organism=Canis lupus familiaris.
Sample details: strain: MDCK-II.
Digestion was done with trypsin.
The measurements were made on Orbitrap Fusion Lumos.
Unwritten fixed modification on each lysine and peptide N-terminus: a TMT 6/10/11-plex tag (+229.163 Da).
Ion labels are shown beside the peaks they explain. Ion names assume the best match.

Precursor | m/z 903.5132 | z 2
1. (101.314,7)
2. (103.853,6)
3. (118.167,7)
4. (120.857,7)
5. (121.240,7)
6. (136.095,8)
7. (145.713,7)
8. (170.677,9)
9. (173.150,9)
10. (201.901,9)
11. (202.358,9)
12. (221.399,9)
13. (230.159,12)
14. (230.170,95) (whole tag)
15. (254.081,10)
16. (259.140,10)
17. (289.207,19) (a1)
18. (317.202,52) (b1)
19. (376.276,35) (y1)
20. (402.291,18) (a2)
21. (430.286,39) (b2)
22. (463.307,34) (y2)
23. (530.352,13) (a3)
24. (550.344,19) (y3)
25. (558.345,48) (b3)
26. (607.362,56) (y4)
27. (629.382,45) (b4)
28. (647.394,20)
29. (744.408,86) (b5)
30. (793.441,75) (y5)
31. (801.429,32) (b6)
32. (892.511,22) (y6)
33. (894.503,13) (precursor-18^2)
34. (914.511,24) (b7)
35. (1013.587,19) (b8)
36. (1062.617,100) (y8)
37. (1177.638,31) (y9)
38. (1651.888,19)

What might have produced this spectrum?
1. SIQADGLVWGSSK 99%

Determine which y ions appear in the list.
y1, y2, y3, y4, y5, y6, y8 and y9.